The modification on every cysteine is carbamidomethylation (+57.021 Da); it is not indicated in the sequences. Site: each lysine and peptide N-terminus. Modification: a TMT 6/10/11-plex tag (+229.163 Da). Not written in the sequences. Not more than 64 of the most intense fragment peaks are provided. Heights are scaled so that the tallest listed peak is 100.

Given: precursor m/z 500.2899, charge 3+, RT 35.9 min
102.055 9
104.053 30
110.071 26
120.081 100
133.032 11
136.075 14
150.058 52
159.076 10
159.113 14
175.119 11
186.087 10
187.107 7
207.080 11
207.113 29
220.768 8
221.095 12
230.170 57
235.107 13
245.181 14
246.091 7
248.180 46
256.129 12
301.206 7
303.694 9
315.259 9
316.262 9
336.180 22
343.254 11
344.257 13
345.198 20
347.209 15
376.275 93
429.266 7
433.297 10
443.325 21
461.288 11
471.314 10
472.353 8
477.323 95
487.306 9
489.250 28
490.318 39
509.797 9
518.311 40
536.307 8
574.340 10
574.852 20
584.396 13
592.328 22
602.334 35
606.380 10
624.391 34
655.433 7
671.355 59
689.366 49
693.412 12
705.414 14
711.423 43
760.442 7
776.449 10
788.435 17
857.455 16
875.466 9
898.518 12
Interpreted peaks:
ion	m/z
y1	376.275
y2	477.323
y3	624.391
y4	711.423
b1	345.198
b3	489.250
b4	602.334
b5	689.366
b6	788.435
b7	875.466
y3-H2O	606.380
y3-H2O++	303.694
y4-H2O	693.412
y4-H2O++	347.209
b5-H2O	671.355
b7-H2O	857.455
a4	574.340
a6	760.442
int SV-CO	159.113
int SV	187.107
int SF-CO	207.113
int SF	235.107
Imm-F	120.081
intact tag	230.170
First choice: N[+0.9840]GSISVSFTK
Match confidence: firm, 99%
Calculated mass: 1497.8445 Da; Explained intensity: 56%; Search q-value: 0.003; Taxon: Oceanidesulfovibrio marinus

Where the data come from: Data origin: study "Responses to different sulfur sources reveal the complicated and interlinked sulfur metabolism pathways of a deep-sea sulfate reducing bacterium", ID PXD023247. The sample material stems from Oceanidesulfovibrio marinus. Proteins were digested with trypsin. For these measurements the instrument was Q Exactive Plus and fragmentation was done by HCD.